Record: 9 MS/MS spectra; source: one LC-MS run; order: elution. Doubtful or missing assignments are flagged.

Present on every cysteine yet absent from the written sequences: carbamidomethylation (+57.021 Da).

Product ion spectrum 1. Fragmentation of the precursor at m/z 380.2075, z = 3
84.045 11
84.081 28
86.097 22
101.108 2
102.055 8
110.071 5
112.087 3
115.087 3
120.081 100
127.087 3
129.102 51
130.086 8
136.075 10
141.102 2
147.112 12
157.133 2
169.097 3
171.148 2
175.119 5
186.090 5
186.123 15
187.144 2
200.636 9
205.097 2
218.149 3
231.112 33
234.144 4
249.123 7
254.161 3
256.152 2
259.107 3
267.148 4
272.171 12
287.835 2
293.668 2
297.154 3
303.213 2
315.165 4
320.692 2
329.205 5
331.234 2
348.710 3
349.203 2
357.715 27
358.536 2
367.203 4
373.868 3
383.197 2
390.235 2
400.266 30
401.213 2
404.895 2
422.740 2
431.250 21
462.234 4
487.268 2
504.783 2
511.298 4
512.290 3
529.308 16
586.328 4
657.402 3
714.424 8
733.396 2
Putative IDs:
1. EFFGKEPRK isolated at M+1, very strong
Order taken from the database: none
Labelled peaks:
m/z 120.081: imm F
m/z 129.102: y1-H2O
m/z 400.266: y3
m/z 84.081: imm K-NH3
m/z 357.715: y6 2+
m/z 431.250: y7 2+
m/z 529.308: y4
m/z 186.123: internal GK
m/z 147.112: y1
m/z 84.045: imm E-H2O
m/z 200.636: y3 2+
m/z 130.086: y1-NH3
m/z 102.055: a1
m/z 714.424: y6
m/z 249.123: a2
m/z 329.205: y5 2+
m/z 462.234: internal FGKE
m/z 315.165: internal GKE
m/z 511.298: y4-H2O
m/z 254.161: internal PR
m/z 259.107: b2-H2O
m/z 348.710: y6-H2O 2+
m/z 657.402: y5
m/z 297.154: internal GKE-H2O
m/z 112.087: imm R-NH3
m/z 373.868: parent-H2O 3+
m/z 320.692: y5-NH3 2+
m/z 256.152: y4-H2O 2+
m/z 349.203: y6-NH3 2+
m/z 422.740: y7-NH3 2+
m/z 504.783: y8 2+
m/z 205.097: internal FG
m/z 287.835: y7 3+
m/z 303.213: y2
m/z 101.108: imm K

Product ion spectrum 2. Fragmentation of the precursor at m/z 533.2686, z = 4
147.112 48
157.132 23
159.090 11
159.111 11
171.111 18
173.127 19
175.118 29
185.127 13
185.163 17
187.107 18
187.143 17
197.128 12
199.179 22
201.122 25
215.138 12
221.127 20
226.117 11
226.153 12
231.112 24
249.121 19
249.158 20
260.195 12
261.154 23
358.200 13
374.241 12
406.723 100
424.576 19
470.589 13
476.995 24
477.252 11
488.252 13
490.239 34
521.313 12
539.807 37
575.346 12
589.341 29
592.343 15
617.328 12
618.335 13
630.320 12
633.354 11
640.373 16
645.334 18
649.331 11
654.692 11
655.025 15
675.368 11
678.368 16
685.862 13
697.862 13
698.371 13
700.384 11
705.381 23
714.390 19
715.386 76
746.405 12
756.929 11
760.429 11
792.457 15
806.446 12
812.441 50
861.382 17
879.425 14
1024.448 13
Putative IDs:
1. EFMVRN(+0.98)TYIYPPKPSMR, strong
Order taken from the database: E1-I9, P14-M16
Labelled peaks:
m/z 406.723: y7 2+
m/z 715.386: y6
m/z 812.441: y7
m/z 490.239: y4
m/z 175.118: y1
m/z 249.121: a2
m/z 861.382: b7-H2O
m/z 358.200: y6 2+
m/z 618.335: y5
m/z 488.252: y8 2+
m/z 1024.448: b8-H2O
m/z 617.328: y10-H2O 2+

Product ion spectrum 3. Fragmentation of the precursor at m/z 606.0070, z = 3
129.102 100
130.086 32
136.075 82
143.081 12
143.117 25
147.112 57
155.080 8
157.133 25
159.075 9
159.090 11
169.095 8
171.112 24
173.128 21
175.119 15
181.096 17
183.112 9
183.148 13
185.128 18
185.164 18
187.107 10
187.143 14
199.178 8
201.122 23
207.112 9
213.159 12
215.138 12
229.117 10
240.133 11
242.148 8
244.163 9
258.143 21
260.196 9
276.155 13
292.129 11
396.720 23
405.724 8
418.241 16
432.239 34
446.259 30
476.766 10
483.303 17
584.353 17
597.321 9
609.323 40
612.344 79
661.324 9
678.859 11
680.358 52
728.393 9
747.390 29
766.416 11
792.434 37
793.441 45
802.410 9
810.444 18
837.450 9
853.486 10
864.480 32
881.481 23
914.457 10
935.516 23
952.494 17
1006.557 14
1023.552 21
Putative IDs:
1. RIVNEPTAAALAYGLEK, strong
Order taken from the database: R1-N4, P6-T7, G14-L15
Labelled peaks:
m/z 129.102: y1-H2O
m/z 136.075: imm Y
m/z 612.344: b5
m/z 147.112: y1
m/z 680.358: y6
m/z 793.441: y7
m/z 609.323: y5
m/z 792.434: b7-H2O
m/z 432.239: b8-H2O 2+
m/z 130.086: y1-NH3
m/z 864.480: y8
m/z 446.259: y4
m/z 157.133: internal AL-CO
m/z 143.117: internal GL-CO
m/z 171.112: internal GL
m/z 881.481: b8
m/z 935.516: y9
m/z 396.720: b7-H2O 2+
m/z 1023.552: b10
m/z 258.143: y2-H2O
m/z 185.164: internal IV-CO
m/z 810.444: b7
m/z 185.128: internal AL
m/z 584.353: a5
m/z 483.303: b4
m/z 1006.557: y10
m/z 276.155: y2
m/z 213.159: internal IV
m/z 143.081: internal AA
m/z 292.129: internal AYG
m/z 853.486: a8
m/z 476.766: b9 2+
m/z 405.724: b7 2+

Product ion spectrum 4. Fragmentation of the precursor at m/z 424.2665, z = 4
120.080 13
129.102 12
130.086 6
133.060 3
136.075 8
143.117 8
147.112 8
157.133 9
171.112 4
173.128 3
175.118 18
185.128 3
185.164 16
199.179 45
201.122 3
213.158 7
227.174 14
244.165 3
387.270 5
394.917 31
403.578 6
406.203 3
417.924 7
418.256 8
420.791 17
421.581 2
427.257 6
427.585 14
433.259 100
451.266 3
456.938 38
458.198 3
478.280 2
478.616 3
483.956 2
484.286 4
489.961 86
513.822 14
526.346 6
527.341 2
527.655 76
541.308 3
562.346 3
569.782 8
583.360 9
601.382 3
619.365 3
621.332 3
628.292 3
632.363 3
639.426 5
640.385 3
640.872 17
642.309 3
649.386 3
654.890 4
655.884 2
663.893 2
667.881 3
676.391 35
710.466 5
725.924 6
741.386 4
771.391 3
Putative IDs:
1. ILVAN(+0.98)RGEIAIRVIR, strong
Order taken from the database: G7-E8, I9-R12, V13-I14
Labelled peaks:
m/z 433.259: y11 3+
m/z 489.961: y13 3+
m/z 527.655: y14 3+
m/z 199.179: a2
m/z 456.938: y12 3+
m/z 676.391: y12-NH3 2+
m/z 394.917: y10 3+
m/z 175.118: y1
m/z 640.872: y11-NH3 2+
m/z 420.791: y7 2+
m/z 185.164: internal LV-CO
m/z 227.174: b2
m/z 513.822: y9 2+
m/z 157.133: internal IA-CO
m/z 583.360: y10-NH3 2+
m/z 143.117: internal VA-CO
m/z 213.158: internal LV
m/z 725.924: y13-NH3 2+
m/z 526.346: y4-NH3
m/z 639.426: y5-NH3
m/z 387.270: y3
m/z 710.466: y6-NH3
m/z 171.112: internal VA
m/z 640.385: y11-H2O 2+
m/z 185.128: internal IA
m/z 649.386: y11 2+
m/z 458.198: internal N(+0.98)RGE

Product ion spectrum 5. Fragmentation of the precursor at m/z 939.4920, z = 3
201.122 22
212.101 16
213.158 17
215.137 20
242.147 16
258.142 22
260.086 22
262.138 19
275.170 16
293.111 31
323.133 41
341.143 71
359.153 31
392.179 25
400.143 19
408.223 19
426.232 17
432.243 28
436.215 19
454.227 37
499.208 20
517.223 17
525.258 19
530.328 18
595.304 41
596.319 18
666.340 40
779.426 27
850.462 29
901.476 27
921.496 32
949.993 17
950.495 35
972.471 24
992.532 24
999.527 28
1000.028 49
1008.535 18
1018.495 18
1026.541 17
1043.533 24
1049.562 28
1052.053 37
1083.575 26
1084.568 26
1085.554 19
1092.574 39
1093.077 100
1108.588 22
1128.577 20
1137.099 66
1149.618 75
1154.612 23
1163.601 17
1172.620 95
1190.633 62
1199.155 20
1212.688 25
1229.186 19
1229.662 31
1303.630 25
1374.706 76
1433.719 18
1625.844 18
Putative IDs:
1. EAGTIAGLSVDRIVNEPTAAALAYGLDK isolated at M+1, strong
Order taken from the database: E1-T4, V10-D11, R12-V14, N15-E16, P17-T18, G25-L26, D27-K28
Labelled peaks:
m/z 1172.620: y23 2+
m/z 341.143: b4-H2O
m/z 1137.099: y22 2+
m/z 1190.633: y12
m/z 1000.028: y19-NH3 2+
m/z 595.304: y5
m/z 666.340: y6
m/z 1052.053: y20 2+
m/z 454.227: b5-H2O
m/z 950.495: y18-NH3 2+
m/z 921.496: y9
m/z 359.153: b4
m/z 850.462: y8
m/z 999.527: y19-H2O 2+
m/z 432.243: y4
m/z 901.476: y17 2+
m/z 779.426: y7
m/z 992.532: y10
m/z 1043.533: y20-NH3 2+
m/z 258.142: internal GLS
m/z 1108.588: y21 2+
m/z 201.122: internal LS
m/z 215.137: internal TI
m/z 1128.577: y22-NH3 2+
m/z 262.138: y2
m/z 525.258: b6-H2O
m/z 1433.719: y14
m/z 1625.844: b16
m/z 1008.535: y19 2+
m/z 949.993: y18-H2O 2+
m/z 213.158: internal IV
m/z 242.147: internal IAG

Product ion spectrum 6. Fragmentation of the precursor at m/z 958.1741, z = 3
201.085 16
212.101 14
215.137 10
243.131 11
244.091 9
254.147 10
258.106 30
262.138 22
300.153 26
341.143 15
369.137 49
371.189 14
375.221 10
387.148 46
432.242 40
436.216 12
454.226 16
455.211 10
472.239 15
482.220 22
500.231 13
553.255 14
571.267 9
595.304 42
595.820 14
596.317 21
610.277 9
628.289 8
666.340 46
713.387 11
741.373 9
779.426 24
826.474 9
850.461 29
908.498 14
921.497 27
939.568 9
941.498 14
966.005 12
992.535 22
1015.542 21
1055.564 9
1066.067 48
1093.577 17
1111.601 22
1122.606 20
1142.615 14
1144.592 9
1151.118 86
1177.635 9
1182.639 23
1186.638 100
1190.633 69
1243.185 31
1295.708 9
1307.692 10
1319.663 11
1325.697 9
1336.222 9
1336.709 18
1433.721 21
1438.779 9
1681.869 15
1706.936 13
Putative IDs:
1. EAGEIAGLTVDRIINEPTAAALAYGLDK isolated at M+1, very strong
Order taken from the database: E1-A2, R12-I13, D27-K28
Labelled peaks:
m/z 1186.638: y23 2+
m/z 1151.118: y22 2+
m/z 1190.633: y12
m/z 369.137: b4-H2O
m/z 1066.067: y20 2+
m/z 387.148: b4
m/z 666.340: y6
m/z 595.304: y5
m/z 432.242: y4
m/z 1243.185: y24 2+
m/z 258.106: b3
m/z 850.461: y8
m/z 921.497: y9
m/z 300.153: internal GEI
m/z 779.426: y7
m/z 482.220: b5-H2O
m/z 992.535: y10
m/z 262.138: y2
m/z 1433.721: y14
m/z 1015.542: y19 2+
m/z 596.317: y12 2+ 13C
m/z 1122.606: y21 2+
m/z 1093.577: y11
m/z 454.226: internal INEP
m/z 201.085: b2
m/z 1681.869: b16
m/z 341.143: internal NEP
m/z 472.239: a5
m/z 595.820: y12 2+
m/z 908.498: y17 2+
m/z 553.255: b6-H2O
m/z 1142.615: y22-NH3 2+
m/z 371.189: internal AGEI
m/z 500.231: b5
m/z 966.005: y18 2+
m/z 243.131: internal EI
m/z 1319.663: y13
m/z 375.221: y3
m/z 215.137: internal LT
m/z 1307.692: y25 2+
m/z 1438.779: b14
m/z 741.373: b8
m/z 610.277: b7-H2O
m/z 1177.635: y23-H2O 2+
m/z 244.091: internal NE
m/z 571.267: b6
m/z 1325.697: b13
m/z 628.289: b7

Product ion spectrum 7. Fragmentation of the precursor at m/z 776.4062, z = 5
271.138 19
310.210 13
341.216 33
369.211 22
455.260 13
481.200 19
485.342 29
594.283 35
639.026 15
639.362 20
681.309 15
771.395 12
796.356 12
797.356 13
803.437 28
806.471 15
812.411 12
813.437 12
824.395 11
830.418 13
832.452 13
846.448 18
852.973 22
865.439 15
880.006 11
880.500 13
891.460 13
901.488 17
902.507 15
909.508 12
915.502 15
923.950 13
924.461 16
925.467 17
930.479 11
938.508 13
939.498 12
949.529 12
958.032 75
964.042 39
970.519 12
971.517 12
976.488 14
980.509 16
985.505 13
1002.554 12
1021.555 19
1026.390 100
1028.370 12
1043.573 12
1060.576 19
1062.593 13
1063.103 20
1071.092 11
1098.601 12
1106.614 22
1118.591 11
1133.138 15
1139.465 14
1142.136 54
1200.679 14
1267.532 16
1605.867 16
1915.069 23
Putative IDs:
1. HLDDISDDDIAGVN(+0.98)IPTGIPLVYELDEETLKPLKK isolated at M+1, moderate
2. HLDDISDDDIAGVNIPTGIPLVYELDEETLKPLKK isolated at M+2, very weak
Labelled peaks (first sequence):
m/z 1026.390: b9
m/z 958.032: y16 2+
m/z 1142.136: y20 2+
m/z 594.283: b5
m/z 341.216: internal IAGV
m/z 485.342: y4
m/z 803.437: y13 2+
m/z 1915.069: y16
m/z 369.211: internal IPTG
m/z 852.973: y14 2+
m/z 639.362: y16 3+ 13C
m/z 481.200: b4
m/z 1605.867: y13
m/z 1267.532: b12
m/z 639.026: y16 3+
m/z 681.309: b6
m/z 1133.138: y20-H2O 2+
m/z 1200.679: y10
m/z 1139.465: b10
m/z 310.210: internal PLV
m/z 797.356: b7 13C
m/z 949.529: y16-NH3 2+
m/z 909.508: y15 2+
m/z 796.356: b7

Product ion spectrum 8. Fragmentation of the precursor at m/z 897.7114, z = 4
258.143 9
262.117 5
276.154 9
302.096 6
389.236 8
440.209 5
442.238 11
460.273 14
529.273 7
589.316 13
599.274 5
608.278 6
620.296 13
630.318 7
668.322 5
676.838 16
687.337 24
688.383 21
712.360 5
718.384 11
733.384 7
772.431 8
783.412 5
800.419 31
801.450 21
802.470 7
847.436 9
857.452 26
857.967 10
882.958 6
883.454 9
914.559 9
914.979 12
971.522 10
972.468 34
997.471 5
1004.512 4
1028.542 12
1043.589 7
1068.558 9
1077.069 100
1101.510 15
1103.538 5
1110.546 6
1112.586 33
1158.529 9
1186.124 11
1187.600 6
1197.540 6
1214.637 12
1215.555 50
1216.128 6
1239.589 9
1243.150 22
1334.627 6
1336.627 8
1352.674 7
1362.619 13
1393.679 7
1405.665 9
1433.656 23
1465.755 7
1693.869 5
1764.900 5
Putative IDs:
1. DRGLSTGLGDEGGFAPNLDSNREALELIVEAIEK isolated at M+2, very strong
Order taken from the database: D1-L4, G9-D10, D19-L25, E33-K34
Labelled peaks:
m/z 1077.069: y19 2+
m/z 1215.555: b13
m/z 972.468: b10
m/z 1112.586: y20 2+
m/z 800.419: b8
m/z 687.337: b7
m/z 1433.656: b15
m/z 1243.150: y23 2+
m/z 688.383: y6
m/z 1101.510: b11
m/z 460.273: y4
m/z 589.316: y5
m/z 1362.619: b14
m/z 914.979: y16 2+
m/z 1028.542: y18 2+
m/z 1214.637: y22 2+
m/z 442.238: b4
m/z 718.384: y19 3+
m/z 1186.124: y21 2+
m/z 971.522: y17 2+
m/z 1068.558: y19-NH3 2+
m/z 1405.665: a15
m/z 276.154: y2
m/z 1158.529: b12
m/z 258.143: y2-H2O
m/z 772.431: a8
m/z 1336.627: b26 2+
m/z 389.236: y3
m/z 529.273: b5
m/z 1043.589: y9
m/z 630.318: b6
m/z 1393.679: y26 2+
m/z 608.278: b13 2+
m/z 1334.627: a14
m/z 1197.540: b13-H2O
m/z 302.096: internal GDE
m/z 599.274: b13-H2O 2+
m/z 262.117: internal GGF
m/z 440.209: internal PNLD

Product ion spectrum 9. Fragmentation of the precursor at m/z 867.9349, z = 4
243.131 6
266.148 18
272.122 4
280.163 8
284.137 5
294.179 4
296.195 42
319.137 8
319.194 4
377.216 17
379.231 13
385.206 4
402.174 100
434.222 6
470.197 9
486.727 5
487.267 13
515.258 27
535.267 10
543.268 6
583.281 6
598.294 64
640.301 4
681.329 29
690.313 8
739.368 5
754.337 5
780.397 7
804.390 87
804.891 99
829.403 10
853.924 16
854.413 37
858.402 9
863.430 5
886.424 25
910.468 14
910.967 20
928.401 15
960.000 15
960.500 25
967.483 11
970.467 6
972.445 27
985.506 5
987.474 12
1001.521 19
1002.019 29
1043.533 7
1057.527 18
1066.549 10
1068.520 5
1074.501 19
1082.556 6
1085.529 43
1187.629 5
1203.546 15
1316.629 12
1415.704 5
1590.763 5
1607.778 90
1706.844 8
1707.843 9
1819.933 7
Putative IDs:
1. AFAERDPANLPWGELGVDIVIESTGFFTDATK isolated at M+2, strong
Order taken from the database: A1-D6, P7-A8, P11-I19, A30-K32
Labelled peaks:
m/z 1085.529: b10
m/z 854.413: b16-NH3 2+
m/z 972.445: b9
m/z 886.424: y8
m/z 1074.501: y10
m/z 1057.527: a10
m/z 1203.546: y11
m/z 987.474: y9
m/z 1316.629: y12
m/z 829.403: y7
m/z 535.267: y5
m/z 470.197: internal PWGE
m/z 858.402: b8
m/z 690.313: b6
m/z 543.268: b10 2+
m/z 583.281: b11-NH3 2+
m/z 434.222: y4
m/z 486.727: b9 2+
m/z 1415.704: y13
m/z 863.430: y16-NH3 2+
m/z 319.194: y3
m/z 640.301: internal PWGELG
m/z 385.206: internal LGVD
m/z 272.122: internal GVD

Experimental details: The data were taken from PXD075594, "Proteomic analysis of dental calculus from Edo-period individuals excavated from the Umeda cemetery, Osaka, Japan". Palaeoproteomic analysis of dental calculus from premodern commoners buried in an urban cemetery, used to identify dietary proteins and assess the accessibility of food items. Calculus from each individual was extracted separately, and EDTA and pellet fractions were analysed by LC-MS/MS alongside bone collagen stable isotope analysis. Recorded for this sample: organism: Homo sapiens; material: dental calculus (archaeological). Peptides were produced with trypsin as the protease. Spectra from Q Exactive Plus, fragmentation method HCD.